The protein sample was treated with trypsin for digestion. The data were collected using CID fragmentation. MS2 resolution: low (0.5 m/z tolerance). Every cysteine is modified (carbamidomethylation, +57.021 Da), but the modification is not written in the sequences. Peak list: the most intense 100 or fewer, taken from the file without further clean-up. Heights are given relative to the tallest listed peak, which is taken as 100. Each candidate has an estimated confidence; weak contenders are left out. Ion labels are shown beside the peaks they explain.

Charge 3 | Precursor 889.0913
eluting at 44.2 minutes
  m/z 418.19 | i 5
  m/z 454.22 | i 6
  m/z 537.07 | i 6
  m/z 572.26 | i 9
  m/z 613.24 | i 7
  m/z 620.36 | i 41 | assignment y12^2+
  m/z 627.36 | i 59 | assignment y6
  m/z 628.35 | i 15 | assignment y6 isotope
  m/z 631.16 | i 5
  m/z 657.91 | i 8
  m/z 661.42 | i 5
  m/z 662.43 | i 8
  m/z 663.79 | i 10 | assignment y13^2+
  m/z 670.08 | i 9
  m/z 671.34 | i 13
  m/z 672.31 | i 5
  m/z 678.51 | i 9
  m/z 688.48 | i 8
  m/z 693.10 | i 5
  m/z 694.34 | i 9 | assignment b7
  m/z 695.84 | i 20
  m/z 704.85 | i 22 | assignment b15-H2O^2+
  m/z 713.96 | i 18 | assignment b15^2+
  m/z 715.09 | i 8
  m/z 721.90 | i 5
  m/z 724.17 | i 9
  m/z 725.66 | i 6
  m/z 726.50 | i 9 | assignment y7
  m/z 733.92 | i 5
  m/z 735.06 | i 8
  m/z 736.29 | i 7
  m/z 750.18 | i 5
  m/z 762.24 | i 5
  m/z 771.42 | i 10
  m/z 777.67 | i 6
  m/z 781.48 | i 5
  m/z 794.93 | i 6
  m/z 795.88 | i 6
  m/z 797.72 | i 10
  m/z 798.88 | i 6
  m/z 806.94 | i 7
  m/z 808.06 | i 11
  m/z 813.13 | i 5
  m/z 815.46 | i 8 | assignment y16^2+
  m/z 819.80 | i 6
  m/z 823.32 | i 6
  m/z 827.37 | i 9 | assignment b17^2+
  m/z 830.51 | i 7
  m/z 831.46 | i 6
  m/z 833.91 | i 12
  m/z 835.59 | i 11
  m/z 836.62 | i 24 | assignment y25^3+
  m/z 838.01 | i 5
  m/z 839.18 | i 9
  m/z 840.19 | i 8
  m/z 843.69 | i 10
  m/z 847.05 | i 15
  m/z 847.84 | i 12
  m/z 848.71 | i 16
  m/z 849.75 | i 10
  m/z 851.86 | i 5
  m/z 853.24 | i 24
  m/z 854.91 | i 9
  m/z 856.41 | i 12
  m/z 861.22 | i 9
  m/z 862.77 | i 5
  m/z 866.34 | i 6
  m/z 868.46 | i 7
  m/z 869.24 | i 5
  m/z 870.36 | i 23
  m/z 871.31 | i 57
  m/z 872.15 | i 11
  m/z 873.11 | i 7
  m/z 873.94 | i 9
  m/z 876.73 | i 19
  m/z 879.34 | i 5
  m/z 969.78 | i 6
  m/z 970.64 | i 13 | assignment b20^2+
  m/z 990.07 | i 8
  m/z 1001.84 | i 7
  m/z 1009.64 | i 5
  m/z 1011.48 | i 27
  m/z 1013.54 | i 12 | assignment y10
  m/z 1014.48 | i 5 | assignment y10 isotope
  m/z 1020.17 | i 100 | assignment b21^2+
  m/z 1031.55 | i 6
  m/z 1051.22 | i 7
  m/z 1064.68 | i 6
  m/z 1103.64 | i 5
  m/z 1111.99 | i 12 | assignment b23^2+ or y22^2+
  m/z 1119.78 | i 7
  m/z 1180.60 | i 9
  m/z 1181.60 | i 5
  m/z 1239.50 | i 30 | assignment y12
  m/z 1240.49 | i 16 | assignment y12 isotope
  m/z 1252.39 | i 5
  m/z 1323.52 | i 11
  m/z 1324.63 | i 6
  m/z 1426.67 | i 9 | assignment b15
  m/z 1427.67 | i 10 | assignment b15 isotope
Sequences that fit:
  SAITAHIPGSTSESSPEN[+0.9840]GDVPSPQAK (95%)
Modified residues: deamidation on N18
Monoisotopic mass: 2664.2515 Da
Precursor error: +0.2 ppm
Explained intensity: 37%
Observed mass: 2664.252 Da